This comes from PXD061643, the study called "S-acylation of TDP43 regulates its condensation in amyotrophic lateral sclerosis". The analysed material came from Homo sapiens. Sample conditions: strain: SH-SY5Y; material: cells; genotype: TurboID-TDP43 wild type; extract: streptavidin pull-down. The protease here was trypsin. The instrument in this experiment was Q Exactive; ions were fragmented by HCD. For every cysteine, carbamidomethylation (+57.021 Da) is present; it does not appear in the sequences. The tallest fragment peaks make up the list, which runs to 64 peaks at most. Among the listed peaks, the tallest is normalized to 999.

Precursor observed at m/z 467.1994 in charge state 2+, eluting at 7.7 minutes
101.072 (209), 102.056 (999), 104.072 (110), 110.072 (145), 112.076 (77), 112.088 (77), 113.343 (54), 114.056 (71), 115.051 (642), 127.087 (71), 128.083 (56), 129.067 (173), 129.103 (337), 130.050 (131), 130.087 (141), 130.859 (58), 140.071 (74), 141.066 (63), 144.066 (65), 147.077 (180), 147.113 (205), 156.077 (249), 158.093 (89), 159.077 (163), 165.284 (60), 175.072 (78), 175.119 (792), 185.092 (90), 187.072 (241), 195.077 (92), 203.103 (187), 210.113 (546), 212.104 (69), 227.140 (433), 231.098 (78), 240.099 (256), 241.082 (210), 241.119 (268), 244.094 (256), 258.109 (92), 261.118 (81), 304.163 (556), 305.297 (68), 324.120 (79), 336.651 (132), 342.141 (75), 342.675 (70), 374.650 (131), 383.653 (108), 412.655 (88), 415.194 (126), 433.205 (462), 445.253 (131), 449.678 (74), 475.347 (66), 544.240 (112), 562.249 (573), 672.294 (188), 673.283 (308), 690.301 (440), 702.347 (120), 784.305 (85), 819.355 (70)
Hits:
- GGEQEEER | confident, 99%
PTMs: none; Formula: C35H56N12O18; Precursor error: +0.7 ppm; Bond coverage: 6 of 7; Protein's organism: Homo sapiens; Neutral mass: 932.384 Da
Fragment annotation:
101.072 209 Q immonium
102.056 999 E immonium
104.072 110 n/a
110.072 145 n/a
112.076 77 n/a
112.088 77 R-NH3 immonium
113.343 54 n/a
114.056 71 n/a
115.051 642 b2
127.087 71 n/a
128.083 56 n/a
129.067 173 n/a
129.103 337 n/a
130.050 131 n/a
130.087 141 n/a
130.859 58 n/a
140.071 74 n/a
141.066 63 n/a
144.066 65 n/a
147.077 180 n/a
147.113 205 n/a
156.077 249 n/a
158.093 89 y1-NH3
159.077 163 n/a
165.284 60 n/a
175.072 78 n/a
175.119 792 y1
185.092 90 n/a
187.072 241 n/a
195.077 92 n/a
203.103 187 n/a
210.113 546 n/a
212.104 69 n/a
227.140 433 n/a
231.098 78 n/a
240.099 256 n/a
241.082 210 n/a
241.119 268 n/a
244.094 256 b3
258.109 92 n/a
261.118 81 n/a
304.163 556 y2
305.297 68 n/a
324.120 79 n/a
336.651 132 y5-H2O²⁺
342.141 75 n/a
342.675 70 n/a
374.650 131 n/a
383.653 108 n/a
412.655 88 n/a
415.194 126 y3-H2O
433.205 462 y3
445.253 131 n/a
449.678 74 n/a
475.347 66 n/a
544.240 112 y4-H2O
562.249 573 y4
672.294 188 y5-H2O
673.283 308 y5-NH3
690.301 440 y5
702.347 120 n/a
784.305 85 n/a
819.355 70 y6